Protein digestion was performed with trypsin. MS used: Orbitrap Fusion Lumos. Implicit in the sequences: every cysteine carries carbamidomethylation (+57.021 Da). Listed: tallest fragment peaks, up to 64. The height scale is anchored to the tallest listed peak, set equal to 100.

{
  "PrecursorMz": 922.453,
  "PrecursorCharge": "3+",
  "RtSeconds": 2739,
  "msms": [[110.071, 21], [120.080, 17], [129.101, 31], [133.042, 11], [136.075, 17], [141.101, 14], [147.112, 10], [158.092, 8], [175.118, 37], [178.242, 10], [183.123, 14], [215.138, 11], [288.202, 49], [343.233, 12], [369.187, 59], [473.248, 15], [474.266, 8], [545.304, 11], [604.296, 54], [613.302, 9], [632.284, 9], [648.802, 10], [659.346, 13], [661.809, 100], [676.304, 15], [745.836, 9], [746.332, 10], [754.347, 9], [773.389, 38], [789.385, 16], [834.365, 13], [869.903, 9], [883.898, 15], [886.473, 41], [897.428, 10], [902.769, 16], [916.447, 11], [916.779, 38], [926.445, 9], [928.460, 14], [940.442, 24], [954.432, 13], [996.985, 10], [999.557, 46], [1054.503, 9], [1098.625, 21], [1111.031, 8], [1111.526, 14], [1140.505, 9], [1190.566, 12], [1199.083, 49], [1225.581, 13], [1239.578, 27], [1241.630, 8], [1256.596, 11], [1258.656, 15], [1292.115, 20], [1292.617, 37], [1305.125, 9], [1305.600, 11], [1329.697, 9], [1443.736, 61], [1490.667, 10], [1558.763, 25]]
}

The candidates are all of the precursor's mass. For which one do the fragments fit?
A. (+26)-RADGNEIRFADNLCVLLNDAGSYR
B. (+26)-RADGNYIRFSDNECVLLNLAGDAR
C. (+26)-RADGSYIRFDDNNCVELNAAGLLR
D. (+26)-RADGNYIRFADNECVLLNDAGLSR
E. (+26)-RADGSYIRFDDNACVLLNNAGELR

The peptide is (+26)-RADGSYIRFDDNACVLLNNAGELR (E).

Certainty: high
Labelled peaks:
* 120.080 = immonium F
* 133.042 = immonium C(cam)
* 136.075 = immonium Y
* 158.092 = y1-NH3
* 175.118 = y1
* 183.123 = b1
* 288.202 = y2
* 369.187 = b3
* 473.248 = b8++
* 474.266 = y4
* 545.304 = y5
* 604.296 = b10++
* 659.346 = y6
* 661.809 = b11++
* 676.304 = b6
* 745.836 = b13-NH3++
* 746.332 = b13-NH3++ 13C
* 754.347 = b13++
* 773.389 = y7
* 789.385 = b7
* 834.365 = b14++
* 883.898 = b15++
* 886.473 = y8
* 916.447 = parent-H2O+++
* 916.779 = parent-NH3+++
* 928.460 = b8-NH3
* 940.442 = b16++
* 996.985 = b17++
* 999.557 = y9
* 1098.625 = y10
* 1111.031 = b19++
* 1111.526 = b19++ 13C
* 1190.566 = b10-NH3
* 1199.083 = y21++
* 1239.578 = b22++
* 1241.630 = y11-NH3
* 1256.596 = y22++
* 1258.656 = y11
* 1292.115 = y23++
* 1292.617 = y23++ 13C
* 1329.697 = y12
* 1443.736 = y13
* 1490.667 = b13-NH3
* 1558.763 = y14